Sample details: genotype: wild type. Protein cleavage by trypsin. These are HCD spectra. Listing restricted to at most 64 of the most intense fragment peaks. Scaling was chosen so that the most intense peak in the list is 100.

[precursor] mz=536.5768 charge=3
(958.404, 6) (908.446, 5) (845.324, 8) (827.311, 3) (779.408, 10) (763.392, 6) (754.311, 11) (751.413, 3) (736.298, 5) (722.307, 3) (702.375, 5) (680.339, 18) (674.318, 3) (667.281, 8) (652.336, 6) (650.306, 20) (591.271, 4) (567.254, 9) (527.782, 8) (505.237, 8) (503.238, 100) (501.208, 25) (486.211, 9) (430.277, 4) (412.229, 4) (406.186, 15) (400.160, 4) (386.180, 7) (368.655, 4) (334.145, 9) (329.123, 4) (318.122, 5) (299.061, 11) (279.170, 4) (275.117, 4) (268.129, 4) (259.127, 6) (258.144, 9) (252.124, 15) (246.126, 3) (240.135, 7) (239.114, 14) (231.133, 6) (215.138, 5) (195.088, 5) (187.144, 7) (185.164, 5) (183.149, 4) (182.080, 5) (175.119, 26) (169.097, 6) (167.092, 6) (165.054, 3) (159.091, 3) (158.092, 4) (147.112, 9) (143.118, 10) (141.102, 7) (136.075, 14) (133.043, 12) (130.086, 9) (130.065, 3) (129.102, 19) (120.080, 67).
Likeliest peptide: THFDPSC(+57.02)LFPAC(+57.02)R [confident]
Modifications: carbamidomethylation on C7 and carbamidomethylation on C12
Formula: C70H102N20O20S2
Calculated mass: 1606.7021 Da
Error: +4.0 ppm
Explained intensity: 58%
Measured neutral mass: 1606.709 Da
Cleavage: one end was not made by the enzyme
Order not fixed by the main ion series: T1-H2, P5-C7, A11-C12
Ions assigned: y4 at 503.238 | Imm-F at 120.080 | y1 at 175.119 | b4 at 501.208 | y5 at 650.306 | y4(2+) at 252.124 | y3 at 406.186 | b2 at 239.114 | Imm-C(cam) at 133.043 | y4-NH3 at 486.211 | b6-H2O(2+) at 334.145 | b7 at 845.324 | b6-H2O at 667.281 | b3 at 386.180 | int. PA-CO at 141.102 | y6 at 763.392 | int. PA at 169.097 | b8 at 958.404 | y2-NH3 at 318.122 | y1-NH3 at 158.092 | int. HFD at 400.160 | b7-H2O at 827.311